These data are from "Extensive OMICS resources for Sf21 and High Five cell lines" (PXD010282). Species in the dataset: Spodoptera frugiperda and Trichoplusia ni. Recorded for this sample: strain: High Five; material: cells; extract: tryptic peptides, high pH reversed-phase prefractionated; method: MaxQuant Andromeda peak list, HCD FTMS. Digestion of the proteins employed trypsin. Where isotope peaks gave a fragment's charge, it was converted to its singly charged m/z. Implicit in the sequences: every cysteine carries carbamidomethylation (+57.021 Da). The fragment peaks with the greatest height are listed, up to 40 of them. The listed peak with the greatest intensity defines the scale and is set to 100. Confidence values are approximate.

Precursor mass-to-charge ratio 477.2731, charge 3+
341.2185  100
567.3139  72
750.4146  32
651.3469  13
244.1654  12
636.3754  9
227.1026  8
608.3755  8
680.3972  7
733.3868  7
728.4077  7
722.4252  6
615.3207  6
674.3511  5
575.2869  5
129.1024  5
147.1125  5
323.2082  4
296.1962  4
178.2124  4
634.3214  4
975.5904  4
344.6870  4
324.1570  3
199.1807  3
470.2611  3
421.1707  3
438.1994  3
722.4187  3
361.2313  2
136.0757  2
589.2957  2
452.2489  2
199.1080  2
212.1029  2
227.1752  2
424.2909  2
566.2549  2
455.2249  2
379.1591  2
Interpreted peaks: y1 = 147.11; y2 = 244.17; y3 = 341.22; y4 = 470.26; y5 = 567.31; y6 = 680.40; y9 = 975.59; b2 = 212.10; b4 = 455.22; b6 = 651.35; b7 = 750.41; y1-H2O = 129.10; y3-H2O = 323.21; y4-H2O = 452.25; b4-NH3 = 438.20; b6-NH3 = 634.32; b7-NH3 = 733.39; a7 = 722.42; internal PE-CO = 199.11; internal PE = 227.10; internal PVV = 296.20; internal PEP = 324.16; internal KPVV = 424.29; internal PDKPVV = 636.38
Best candidate: NPDKPVVIPEPPK
ID confidence: secure, 99%
Mods: none
Molecular formula: C66H108N16O19
Theoretical neutral mass: 1428.7977 Da
Precursor error: -0.1 ppm
Share of listed intensity explained: 83%
Precursor neutral mass: 1428.797 Da